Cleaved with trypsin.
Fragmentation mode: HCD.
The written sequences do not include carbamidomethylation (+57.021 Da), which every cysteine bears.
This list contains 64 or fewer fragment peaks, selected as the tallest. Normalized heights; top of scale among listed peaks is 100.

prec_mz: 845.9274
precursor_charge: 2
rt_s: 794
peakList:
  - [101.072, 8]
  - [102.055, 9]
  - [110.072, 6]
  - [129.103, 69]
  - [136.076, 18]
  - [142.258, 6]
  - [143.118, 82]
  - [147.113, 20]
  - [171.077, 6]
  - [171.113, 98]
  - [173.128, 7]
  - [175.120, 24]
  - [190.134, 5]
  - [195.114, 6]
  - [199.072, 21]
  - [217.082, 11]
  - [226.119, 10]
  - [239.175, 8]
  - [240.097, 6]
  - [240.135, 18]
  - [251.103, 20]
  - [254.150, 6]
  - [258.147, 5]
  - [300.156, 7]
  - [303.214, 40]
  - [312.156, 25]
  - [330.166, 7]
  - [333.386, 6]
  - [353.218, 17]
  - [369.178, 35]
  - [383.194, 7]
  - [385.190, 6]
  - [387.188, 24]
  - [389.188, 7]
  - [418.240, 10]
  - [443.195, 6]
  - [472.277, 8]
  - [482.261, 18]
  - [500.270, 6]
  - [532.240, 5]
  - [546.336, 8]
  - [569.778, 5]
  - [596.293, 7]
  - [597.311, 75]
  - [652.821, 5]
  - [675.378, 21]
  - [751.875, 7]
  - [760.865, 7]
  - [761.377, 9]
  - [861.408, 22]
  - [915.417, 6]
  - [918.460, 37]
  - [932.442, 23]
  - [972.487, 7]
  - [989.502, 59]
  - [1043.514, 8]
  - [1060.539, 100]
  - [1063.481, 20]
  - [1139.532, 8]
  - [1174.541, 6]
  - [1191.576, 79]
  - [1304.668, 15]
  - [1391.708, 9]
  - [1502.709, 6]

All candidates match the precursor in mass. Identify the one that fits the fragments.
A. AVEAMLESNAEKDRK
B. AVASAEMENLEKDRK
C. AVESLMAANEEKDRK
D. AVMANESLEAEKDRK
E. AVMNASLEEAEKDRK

C.

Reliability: confident
Peak annotations:
m/z 102.055: imm E
m/z 129.103: y1-H2O
m/z 143.118: a2
m/z 147.113: y1
m/z 171.113: b2
m/z 199.072: internal-ES-H2O
m/z 217.082: internal-ES
m/z 240.135: internal-EK-H2O
m/z 258.147: internal-EK
m/z 300.156: b3
m/z 303.214: y2
m/z 312.156: internal-ESL-H2O
m/z 330.166: internal-ESL
m/z 369.178: b4-H2O
m/z 387.188: b4
m/z 418.240: y3
m/z 472.277: a5
m/z 482.261: b5-H2O
m/z 500.270: b5
m/z 546.336: y4
m/z 596.293: y10^2+
m/z 675.378: y5
m/z 751.875: y13-H2O^2+
m/z 760.865: y13^2+
m/z 918.460: y7
m/z 989.502: y8
m/z 1043.514: y9-NH3
m/z 1060.539: y9
m/z 1174.541: y10-NH3
m/z 1191.576: y10
m/z 1304.668: y11
m/z 1391.708: y12